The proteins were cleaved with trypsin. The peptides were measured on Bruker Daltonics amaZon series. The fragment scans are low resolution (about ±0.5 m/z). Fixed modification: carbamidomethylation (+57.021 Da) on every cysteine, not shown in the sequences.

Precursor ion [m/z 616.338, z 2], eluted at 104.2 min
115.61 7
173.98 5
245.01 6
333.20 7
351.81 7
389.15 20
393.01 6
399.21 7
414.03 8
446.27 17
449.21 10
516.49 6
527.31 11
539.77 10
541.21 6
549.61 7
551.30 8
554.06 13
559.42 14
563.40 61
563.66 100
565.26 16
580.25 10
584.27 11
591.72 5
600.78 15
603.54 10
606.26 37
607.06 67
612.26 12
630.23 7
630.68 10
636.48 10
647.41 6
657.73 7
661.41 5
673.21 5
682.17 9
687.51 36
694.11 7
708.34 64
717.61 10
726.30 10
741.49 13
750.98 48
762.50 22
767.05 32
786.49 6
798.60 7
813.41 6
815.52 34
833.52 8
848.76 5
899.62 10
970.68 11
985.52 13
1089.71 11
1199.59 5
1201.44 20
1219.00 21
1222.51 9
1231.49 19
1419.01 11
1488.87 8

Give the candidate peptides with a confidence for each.
MDGIQGAILSVK - 0.99

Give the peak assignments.
333.20 -> y3; 389.15 -> a4; 399.21 -> b4-H2O; 446.27 -> y4; 527.31 -> b5-H2O; 551.30 -> y11^2+; 559.42 -> y5; 584.27 -> b6-H2O; 607.06 -> parent-H2O^2+; 673.21 -> b7; 687.51 -> y7; 786.49 -> b8; 798.60 -> y8-NH3; 815.52 -> y8; 899.62 -> b9; 985.52 -> y10

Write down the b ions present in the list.
b7, b8 and b9.

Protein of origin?
DegT/DnrJ/EryC1/StrS aminotransferase domain-containing protein (dnm_060660, A0A975BQX5), residues 231 to 242.

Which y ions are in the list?
y3, y4, y5, y7, y8, y10 and y11.

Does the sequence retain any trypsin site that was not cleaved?
Missed cleavages: none.